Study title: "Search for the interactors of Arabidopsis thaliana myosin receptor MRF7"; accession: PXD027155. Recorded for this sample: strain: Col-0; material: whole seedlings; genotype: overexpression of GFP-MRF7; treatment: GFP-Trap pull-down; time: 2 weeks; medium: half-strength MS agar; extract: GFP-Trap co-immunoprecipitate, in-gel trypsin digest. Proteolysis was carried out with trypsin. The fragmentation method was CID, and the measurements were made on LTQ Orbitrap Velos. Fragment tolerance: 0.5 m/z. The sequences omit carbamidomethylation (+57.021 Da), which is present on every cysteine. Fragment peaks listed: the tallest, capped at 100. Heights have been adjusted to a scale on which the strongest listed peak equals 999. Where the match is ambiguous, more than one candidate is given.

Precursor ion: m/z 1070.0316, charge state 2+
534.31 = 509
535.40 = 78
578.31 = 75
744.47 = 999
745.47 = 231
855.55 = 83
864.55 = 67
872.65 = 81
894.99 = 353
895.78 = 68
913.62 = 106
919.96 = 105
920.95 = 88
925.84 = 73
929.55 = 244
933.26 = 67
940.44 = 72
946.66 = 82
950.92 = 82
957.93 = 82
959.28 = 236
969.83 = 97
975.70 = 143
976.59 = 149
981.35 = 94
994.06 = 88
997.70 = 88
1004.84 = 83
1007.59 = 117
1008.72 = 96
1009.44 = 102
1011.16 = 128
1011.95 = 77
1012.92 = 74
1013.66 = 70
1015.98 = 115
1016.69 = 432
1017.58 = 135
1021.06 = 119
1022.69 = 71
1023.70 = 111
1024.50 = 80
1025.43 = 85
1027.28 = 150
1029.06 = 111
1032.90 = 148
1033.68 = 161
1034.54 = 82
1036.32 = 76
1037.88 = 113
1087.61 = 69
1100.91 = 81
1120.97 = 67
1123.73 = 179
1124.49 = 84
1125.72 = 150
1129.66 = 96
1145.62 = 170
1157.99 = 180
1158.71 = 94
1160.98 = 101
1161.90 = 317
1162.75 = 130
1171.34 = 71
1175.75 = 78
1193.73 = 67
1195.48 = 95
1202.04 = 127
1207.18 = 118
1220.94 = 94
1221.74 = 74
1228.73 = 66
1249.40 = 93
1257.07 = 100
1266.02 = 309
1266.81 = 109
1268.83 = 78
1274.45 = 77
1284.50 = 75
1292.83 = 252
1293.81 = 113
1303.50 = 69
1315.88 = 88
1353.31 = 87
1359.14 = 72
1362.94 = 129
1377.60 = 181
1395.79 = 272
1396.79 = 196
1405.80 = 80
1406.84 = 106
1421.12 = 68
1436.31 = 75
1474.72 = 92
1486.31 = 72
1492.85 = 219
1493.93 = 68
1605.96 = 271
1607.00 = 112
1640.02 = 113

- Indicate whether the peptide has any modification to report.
  Yep: oxidation on M9.

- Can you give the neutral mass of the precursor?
  2138.049 Da, where the mass equals 2 times (m/z − 1.00728).

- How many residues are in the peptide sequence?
  Residues: 19.

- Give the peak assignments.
    534.31 y4
  744.47 y6 +PL
  872.65 y7 +Q
  929.55 y8 +G
  1016.69 y9 +S
  1145.62 y10 +E
  1292.83 y11 +M(ox)
  1405.80 y12 +L
  1640.02 y14 +FS
  913.62 y16++ +GE
  1013.66 y18++ +SL
  1123.73 b10
  1395.79 b13 +SGQ
  1605.96 b15 +PL
  855.55 y7-NH3
  976.59 b9-H2O
  1474.72 b14-H2O or y13-H2O
  1492.85 y13 or b14
  535.40 y4 iso1
  745.47 y6 iso1
  1017.58 y9 iso1
  1293.81 y11 iso1
  1396.79 b13 iso1
  1607.00 b15 iso1

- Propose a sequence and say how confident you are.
  ISLGEFSLM(ox)ESGQPLPFDR
How sure: 99%
Also possible: none found

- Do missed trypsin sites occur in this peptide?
  There are none.